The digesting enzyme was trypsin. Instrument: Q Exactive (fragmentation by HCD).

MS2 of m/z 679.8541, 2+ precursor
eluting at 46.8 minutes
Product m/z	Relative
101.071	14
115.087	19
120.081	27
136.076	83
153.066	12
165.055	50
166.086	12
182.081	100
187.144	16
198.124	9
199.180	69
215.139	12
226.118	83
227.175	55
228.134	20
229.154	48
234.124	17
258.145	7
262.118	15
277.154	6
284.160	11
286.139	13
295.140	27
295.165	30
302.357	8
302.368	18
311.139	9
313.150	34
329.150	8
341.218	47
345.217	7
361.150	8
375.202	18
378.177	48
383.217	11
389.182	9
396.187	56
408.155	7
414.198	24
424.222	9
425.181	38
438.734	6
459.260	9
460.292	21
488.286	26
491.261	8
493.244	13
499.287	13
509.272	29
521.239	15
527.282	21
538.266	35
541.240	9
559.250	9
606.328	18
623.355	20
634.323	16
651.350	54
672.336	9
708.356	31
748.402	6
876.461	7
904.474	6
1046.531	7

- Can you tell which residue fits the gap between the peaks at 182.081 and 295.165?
  The spacing of 113.084 matches leucine or isoleucine (L/I), whose residue mass is 113.084.

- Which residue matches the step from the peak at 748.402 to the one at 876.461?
  Peak-to-peak difference 128.059; matches glutamine (Q), residue mass 128.059.

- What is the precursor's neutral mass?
  1357.694 Da, where the mass equals 2 times (m/z − 1.00728).

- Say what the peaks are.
  y1 = 182.081, y2 = 295.165, y6 = 708.356, b2 = 227.175, b3 = 341.218, b4 = 488.286, b5 = 651.350, b6 = 748.402, b7 = 876.461, y2-H2O = 277.154, b5-NH3 = 634.323, b9-H2O = 1046.531, a2 = 199.180, a4 = 460.292, a5 = 623.355, internal PQS-H2O = 295.140, internal PQS = 313.150, internal LNF = 375.202, internal YPQ = 389.182, internal PQST = 414.198, internal NFY = 425.181, internal PQSTI = 527.282, internal LNFY = 538.266, Imm-Q = 101.071, Imm-F = 120.081, Imm-Y = 136.076

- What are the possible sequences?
  LLNFYPQSTIY (confidence 99%)